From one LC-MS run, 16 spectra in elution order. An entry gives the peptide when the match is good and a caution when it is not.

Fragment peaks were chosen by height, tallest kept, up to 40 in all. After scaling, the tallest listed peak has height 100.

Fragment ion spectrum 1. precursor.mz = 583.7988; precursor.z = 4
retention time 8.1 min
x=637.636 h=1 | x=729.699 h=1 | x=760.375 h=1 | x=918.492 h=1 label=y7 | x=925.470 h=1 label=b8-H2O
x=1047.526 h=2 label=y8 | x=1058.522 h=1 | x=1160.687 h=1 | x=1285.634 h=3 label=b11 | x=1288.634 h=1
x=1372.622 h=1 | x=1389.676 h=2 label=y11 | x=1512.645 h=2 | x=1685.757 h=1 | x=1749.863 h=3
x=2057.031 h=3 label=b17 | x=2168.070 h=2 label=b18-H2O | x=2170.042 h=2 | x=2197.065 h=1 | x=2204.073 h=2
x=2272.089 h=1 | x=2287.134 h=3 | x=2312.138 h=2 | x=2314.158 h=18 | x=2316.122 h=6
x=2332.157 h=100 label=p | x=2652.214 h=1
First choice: RKQKGSEENLDETREQKEK
Certainty: 0.60
Could also be: anything else (0.40)
Neutral mass: 2331.166 Da

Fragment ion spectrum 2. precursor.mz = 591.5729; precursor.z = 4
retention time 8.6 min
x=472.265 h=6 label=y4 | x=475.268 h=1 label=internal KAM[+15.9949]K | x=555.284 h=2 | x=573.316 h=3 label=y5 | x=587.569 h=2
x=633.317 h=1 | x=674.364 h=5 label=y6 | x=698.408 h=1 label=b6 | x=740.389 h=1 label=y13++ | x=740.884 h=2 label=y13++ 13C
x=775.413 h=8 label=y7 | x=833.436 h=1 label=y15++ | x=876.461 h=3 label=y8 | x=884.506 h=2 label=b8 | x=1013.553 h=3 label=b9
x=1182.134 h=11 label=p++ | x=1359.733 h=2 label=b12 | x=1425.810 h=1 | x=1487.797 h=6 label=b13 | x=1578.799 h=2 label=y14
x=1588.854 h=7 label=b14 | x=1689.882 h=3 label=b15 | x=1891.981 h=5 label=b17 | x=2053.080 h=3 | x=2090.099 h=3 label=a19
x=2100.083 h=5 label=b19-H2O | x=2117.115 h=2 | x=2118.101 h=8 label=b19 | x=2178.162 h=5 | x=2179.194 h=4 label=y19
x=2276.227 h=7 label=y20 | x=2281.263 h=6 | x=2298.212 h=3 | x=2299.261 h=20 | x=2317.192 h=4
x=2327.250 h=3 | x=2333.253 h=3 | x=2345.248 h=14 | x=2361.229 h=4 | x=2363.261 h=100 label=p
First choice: SPKKKESVEKAM[+15.9949]KTTTTPEVK
Certainty: 0.99
Could also be: none close
Mods: oxidation on M12
Monoisotopic mass: 2362.2778 Da
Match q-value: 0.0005
From protein: Microtubule-associated protein 1B (Map1b, P15205)
Neutral mass: 2362.262 Da
Order not fixed by the main ion series: K3-E6, K10-M12, P18-E19, V20-K21

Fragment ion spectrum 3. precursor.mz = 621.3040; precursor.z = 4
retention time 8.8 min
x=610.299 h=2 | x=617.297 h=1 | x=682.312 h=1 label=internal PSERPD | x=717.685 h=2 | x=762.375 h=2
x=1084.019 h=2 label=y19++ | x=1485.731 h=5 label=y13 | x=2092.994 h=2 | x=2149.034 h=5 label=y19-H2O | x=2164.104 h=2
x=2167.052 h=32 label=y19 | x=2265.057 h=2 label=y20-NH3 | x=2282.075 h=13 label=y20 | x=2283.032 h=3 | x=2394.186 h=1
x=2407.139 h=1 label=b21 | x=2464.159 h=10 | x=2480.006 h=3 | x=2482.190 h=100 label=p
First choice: SLDPSERPDSSRERTSRGKQHG
Certainty: 0.60
Could also be: anything else (0.40)
Neutral mass: 2481.187 Da

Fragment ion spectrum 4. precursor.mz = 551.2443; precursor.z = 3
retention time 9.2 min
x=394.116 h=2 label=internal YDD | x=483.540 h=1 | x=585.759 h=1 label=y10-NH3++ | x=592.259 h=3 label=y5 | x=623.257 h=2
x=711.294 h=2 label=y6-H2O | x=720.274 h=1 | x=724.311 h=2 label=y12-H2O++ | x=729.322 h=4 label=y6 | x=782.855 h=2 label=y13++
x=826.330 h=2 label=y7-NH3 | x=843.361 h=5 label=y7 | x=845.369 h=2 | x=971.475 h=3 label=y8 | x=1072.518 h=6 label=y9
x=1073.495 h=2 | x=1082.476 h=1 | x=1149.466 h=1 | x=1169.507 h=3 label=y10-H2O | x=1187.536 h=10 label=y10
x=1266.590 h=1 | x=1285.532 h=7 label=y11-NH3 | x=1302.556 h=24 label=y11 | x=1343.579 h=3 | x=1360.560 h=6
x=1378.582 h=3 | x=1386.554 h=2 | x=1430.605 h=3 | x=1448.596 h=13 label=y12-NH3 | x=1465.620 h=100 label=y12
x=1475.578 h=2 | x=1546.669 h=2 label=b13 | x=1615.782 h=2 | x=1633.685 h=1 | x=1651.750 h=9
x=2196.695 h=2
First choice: SVYDDTKNHRESNS
Certainty: 0.99
Could also be: none close
Mods: none
Monoisotopic mass: 1650.7234 Da
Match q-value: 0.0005
Neutral mass: 1650.711 Da
Order not fixed by the main ion series: R10-N13

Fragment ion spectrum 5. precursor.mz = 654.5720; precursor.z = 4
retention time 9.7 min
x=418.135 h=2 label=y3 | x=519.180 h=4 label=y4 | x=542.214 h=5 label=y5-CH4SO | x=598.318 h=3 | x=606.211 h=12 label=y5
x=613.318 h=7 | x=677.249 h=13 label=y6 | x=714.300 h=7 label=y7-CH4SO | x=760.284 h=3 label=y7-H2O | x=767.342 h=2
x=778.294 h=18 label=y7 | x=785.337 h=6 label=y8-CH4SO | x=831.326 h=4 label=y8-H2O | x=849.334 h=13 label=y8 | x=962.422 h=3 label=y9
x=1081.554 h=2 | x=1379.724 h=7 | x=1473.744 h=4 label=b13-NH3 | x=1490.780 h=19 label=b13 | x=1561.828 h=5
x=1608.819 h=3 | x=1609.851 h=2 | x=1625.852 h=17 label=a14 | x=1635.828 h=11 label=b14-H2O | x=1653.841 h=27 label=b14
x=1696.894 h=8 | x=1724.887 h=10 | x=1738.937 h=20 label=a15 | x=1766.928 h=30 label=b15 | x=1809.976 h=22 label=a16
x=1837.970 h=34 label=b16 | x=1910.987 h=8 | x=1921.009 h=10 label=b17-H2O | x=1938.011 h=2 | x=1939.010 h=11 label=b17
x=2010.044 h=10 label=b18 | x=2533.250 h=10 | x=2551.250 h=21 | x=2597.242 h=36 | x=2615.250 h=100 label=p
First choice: [+42.0106]-ASQKRPSQRHGSKYLATASTM[+15.9949]DH
Certainty: 0.90
Could also be: none close
Mods: acetylation on the N-terminus and oxidation on M21
Monoisotopic mass: 2614.2670 Da
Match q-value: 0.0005
From protein: Myelin basic protein (Mbp, P02688)
Neutral mass: 2614.259 Da
Order not fixed by the main ion series: A1-K13, M21-H23

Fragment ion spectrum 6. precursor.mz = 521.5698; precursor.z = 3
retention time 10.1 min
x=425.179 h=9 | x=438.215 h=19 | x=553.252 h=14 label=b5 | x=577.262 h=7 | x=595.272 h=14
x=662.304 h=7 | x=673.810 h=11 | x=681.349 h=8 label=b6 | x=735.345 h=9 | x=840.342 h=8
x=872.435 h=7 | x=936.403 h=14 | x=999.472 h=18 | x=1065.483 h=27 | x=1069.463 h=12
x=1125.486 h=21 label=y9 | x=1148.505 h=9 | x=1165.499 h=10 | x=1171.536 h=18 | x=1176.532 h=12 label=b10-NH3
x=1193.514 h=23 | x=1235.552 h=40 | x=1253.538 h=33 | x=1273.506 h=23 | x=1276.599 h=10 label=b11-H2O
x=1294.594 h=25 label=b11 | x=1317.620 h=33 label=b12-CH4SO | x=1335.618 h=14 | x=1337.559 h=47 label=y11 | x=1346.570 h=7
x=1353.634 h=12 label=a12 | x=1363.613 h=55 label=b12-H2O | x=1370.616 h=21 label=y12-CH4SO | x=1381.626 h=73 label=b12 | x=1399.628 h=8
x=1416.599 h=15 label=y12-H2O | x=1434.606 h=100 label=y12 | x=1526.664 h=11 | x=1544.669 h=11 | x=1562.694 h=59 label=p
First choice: KPPDDKM[+15.9949]VHETSY
Certainty: 0.99
Could also be: none close
Mods: oxidation on M7
Monoisotopic mass: 1561.7083 Da
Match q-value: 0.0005
From protein: Microtubule-associated protein 6 (Map6, Q63560)
Neutral mass: 1561.688 Da
Order not fixed by the main ion series: P3-D4, M7-T11

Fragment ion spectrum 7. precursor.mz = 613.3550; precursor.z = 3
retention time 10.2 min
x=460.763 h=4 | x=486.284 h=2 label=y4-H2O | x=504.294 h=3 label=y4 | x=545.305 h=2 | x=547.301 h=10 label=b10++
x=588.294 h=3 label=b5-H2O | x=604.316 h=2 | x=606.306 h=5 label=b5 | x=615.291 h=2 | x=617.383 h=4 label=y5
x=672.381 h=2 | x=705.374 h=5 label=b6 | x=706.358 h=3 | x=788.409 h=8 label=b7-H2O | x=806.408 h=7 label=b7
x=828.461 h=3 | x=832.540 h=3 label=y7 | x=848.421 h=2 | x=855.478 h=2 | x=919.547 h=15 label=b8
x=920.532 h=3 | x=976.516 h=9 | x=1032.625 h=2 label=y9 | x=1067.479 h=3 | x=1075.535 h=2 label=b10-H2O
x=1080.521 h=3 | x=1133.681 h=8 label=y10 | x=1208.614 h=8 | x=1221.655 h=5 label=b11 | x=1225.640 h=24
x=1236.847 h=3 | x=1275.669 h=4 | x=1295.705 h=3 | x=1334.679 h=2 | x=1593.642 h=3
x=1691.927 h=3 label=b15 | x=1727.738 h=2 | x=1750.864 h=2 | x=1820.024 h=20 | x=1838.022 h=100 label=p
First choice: HRQPSVTISSKIQKTK
Certainty: 0.99
Could also be: none close
Mods: none
Monoisotopic mass: 1837.0534 Da
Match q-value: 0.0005
From protein: Neurofilament medium polypeptide (Nefm, P12839)
Neutral mass: 1837.043 Da
Order not fixed by the main ion series: H1-S5, Q13-T15

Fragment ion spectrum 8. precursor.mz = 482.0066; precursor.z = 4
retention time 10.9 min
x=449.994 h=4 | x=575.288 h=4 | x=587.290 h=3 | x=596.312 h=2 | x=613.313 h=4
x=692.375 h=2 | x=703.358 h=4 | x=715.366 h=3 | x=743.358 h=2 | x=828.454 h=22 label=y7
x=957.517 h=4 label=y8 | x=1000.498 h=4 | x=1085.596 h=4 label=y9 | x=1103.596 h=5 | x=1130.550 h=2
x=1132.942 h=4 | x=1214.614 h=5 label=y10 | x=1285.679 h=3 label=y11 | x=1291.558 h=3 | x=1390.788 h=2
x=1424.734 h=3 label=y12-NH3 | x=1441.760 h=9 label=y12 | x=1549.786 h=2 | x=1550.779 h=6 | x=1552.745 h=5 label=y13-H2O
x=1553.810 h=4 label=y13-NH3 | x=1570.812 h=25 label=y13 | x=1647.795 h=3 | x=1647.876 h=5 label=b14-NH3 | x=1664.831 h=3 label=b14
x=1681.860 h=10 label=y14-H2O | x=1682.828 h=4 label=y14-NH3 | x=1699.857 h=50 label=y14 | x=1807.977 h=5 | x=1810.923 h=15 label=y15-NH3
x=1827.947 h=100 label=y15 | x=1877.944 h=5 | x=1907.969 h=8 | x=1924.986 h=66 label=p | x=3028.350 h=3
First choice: PKEERAEKEARRPSLE
Certainty: 0.99
Could also be: none close
Mods: none
Monoisotopic mass: 1924.0126 Da
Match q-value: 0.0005
From protein: Microtubule-associated protein 2 (Map2, P15146)
Neutral mass: 1923.997 Da
Order not fixed by the main ion series: A10-S14, L15-E16

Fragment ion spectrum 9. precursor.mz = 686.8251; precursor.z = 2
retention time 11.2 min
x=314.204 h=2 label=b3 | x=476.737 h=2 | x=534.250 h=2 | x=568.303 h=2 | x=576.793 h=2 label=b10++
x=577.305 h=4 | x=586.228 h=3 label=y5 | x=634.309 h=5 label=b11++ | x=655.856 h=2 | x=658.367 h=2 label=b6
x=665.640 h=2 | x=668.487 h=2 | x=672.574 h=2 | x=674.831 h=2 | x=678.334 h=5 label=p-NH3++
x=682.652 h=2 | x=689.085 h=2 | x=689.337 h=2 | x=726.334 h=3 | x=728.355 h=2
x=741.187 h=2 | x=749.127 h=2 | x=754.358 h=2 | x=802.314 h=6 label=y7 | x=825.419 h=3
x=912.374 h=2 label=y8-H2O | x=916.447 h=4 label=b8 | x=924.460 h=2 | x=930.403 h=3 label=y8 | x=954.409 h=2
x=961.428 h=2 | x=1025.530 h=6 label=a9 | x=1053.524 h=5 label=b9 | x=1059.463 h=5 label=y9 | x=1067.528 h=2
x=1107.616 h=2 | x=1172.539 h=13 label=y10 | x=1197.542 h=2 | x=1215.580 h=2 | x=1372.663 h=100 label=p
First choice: TVLEKSEEHVDS
Certainty: 0.99
Could also be: none close
Mods: none
Monoisotopic mass: 1371.6518 Da
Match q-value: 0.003
From protein: Microtubule-associated protein 2 (Map2, P15146)
Neutral mass: 1371.636 Da
Order not fixed by the main ion series: T1-V2

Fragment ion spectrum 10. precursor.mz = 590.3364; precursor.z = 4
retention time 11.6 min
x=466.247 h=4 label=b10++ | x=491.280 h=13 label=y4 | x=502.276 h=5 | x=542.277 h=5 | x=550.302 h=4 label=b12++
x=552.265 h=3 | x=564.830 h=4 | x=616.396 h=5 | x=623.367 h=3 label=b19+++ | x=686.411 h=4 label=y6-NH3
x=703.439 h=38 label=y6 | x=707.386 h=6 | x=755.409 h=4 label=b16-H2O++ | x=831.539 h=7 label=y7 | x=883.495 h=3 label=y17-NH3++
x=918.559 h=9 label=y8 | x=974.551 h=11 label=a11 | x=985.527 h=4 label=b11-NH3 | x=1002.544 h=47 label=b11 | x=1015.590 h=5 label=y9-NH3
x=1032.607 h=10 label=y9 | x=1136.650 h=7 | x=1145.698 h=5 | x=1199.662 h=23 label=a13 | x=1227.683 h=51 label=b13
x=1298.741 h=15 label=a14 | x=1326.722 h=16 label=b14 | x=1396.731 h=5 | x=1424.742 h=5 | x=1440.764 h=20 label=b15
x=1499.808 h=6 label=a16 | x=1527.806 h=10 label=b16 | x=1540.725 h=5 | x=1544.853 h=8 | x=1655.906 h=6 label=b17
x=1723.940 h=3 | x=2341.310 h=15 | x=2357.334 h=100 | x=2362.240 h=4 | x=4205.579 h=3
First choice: RAPGPPRAAGAPQVNSKLVTKRS
Certainty: 0.90
Could also be: none close
Mods: none
Monoisotopic mass: 2357.3404 Da
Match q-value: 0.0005
Neutral mass: 2357.316 Da
Order not fixed by the main ion series: R1-G10, L18-V19, T20-S23

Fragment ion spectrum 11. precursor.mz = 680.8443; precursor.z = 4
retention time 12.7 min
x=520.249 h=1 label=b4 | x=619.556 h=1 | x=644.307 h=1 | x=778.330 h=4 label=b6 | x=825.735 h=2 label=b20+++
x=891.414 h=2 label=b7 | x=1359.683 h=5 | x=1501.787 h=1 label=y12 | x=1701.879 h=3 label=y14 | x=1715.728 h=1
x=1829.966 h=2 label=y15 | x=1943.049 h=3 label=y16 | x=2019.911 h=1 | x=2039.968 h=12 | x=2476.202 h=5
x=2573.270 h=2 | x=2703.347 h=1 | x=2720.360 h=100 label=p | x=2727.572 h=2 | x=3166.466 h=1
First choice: SRFEEEIKAEQEERKKQAEEVK
Certainty: 0.90
Could also be: none close
Mods: none
Monoisotopic mass: 2719.3777 Da
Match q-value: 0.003
From protein: EF-hand domain-containing protein D2 (Efhd2, Q4FZY0)
Neutral mass: 2719.348 Da
Order not fixed by the main ion series: S1-E4, A9-E10, Q11-E20, V21-K22

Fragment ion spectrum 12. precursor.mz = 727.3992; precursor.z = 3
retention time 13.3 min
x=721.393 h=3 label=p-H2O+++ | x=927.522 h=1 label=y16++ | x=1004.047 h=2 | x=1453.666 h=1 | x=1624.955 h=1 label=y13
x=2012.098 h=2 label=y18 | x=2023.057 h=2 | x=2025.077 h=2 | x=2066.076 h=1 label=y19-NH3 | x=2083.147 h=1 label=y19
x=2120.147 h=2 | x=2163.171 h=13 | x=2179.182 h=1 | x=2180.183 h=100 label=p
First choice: PAASGGDKEAVARRLLRQER
Certainty: 0.60
Could also be: anything else (0.40)
Neutral mass: 2179.176 Da

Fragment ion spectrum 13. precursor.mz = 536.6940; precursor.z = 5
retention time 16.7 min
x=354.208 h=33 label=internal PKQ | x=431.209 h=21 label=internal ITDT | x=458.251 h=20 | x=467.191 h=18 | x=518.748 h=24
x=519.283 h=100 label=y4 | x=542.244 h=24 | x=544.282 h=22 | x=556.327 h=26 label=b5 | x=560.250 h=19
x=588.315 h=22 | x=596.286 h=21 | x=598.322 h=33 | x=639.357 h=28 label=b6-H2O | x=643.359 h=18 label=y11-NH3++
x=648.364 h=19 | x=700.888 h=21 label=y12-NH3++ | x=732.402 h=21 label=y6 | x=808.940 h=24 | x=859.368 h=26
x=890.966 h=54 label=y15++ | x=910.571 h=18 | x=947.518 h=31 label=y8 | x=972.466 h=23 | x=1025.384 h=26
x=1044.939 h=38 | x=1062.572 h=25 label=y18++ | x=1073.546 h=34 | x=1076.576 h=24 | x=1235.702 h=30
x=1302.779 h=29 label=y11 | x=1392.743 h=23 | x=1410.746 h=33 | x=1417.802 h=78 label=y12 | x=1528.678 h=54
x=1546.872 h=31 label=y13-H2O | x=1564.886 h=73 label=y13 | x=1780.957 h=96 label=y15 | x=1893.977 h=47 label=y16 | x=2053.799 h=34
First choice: IIITDTEISEFDVKKSKNVPKQF
Certainty: 0.90
Could also be: none close
Mods: none
Monoisotopic mass: 2678.4531 Da
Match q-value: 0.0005
From protein: A-kinase anchor protein 5 (Akap5, P24587)
Neutral mass: 2678.434 Da
Order not fixed by the main ion series: I1-D5, T6-E7, S9-E10, V13-K15, S16-K17, N18-V19, P20-F23

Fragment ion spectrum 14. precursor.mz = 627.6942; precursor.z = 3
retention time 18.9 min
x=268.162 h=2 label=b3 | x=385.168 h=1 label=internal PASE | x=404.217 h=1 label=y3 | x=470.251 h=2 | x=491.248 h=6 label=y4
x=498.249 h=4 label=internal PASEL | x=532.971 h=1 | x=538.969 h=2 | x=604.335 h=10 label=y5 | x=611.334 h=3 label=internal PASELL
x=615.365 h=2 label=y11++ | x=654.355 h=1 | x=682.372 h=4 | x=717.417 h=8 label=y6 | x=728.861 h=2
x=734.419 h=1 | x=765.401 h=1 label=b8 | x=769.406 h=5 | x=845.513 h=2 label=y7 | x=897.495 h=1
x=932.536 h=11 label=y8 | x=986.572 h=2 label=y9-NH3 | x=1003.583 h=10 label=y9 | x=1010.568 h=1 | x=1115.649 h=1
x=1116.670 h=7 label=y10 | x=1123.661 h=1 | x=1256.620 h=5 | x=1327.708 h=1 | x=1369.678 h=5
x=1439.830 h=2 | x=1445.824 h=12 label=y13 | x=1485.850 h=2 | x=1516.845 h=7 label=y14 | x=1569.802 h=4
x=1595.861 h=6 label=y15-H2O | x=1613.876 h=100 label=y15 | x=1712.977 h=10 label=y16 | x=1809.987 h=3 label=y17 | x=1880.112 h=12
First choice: APVPASELLASKILSRTQ
Certainty: 0.99
Could also be: none close
Mods: none
Monoisotopic mass: 1880.0731 Da
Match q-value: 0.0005
Neutral mass: 1880.061 Da
Order not fixed by the main ion series: S6-E7, R16-Q18

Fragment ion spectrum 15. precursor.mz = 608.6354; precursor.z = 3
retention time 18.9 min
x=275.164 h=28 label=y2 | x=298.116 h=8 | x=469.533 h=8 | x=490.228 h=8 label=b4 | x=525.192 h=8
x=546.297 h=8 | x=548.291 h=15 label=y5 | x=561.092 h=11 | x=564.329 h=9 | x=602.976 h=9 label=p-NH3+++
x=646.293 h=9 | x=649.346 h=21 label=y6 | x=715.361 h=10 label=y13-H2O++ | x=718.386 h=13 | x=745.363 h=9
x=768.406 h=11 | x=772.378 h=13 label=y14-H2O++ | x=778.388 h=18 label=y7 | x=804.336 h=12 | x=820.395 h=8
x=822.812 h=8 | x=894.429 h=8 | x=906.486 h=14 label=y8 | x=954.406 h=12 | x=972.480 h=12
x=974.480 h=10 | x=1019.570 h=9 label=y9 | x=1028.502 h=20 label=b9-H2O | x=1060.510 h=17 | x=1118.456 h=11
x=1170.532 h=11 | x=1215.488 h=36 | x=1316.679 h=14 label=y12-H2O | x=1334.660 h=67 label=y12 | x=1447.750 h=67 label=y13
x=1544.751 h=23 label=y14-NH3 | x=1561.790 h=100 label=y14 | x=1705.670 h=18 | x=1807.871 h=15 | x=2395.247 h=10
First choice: DFNLEDALKETSSVKQ
Certainty: 0.99
Could also be: none close
Mods: none
Monoisotopic mass: 1822.8949 Da
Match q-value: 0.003
Neutral mass: 1822.884 Da
Order not fixed by the main ion series: D1-F2, E5-A7, S12-V14, K15-Q16

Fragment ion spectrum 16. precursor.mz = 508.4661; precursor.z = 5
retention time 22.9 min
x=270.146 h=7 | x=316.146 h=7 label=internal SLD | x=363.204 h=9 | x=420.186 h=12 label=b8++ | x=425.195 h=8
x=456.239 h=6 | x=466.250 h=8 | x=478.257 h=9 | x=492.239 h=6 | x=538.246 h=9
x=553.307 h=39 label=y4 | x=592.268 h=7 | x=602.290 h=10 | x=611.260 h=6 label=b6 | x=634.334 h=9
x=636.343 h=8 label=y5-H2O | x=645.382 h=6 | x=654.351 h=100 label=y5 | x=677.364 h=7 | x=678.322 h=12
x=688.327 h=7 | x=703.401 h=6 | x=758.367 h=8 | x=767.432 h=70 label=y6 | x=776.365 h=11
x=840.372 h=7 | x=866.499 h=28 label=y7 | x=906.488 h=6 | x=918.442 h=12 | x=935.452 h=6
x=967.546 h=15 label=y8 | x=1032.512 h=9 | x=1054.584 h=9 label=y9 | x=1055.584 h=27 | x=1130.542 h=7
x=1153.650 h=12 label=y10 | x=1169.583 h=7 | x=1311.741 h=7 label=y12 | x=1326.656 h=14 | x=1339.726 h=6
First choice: PAM[+15.9949]HASLDKFLASVSTVLTSKYR
Certainty: 0.90
Could also be: none close
Mods: oxidation on M3
Monoisotopic mass: 2537.3312 Da
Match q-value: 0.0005
Neutral mass: 2537.294 Da
Order not fixed by the main ion series: P1-S6, L7-D8, K9-L11, A12-S13, S20-R23

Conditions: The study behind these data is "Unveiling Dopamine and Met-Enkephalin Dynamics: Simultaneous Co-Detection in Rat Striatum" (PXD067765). Organism: Rattus norvegicus. Released neuropeptides captured on C18 microbeads placed on striatal slices, eluted and analysed by nanoLC-nanoESI-TIMS-MS/MS on a Bruker timsTOF Pro 2. The peptides were not produced by a protease digestion step. Acquisition was done on timsTOF Pro 2.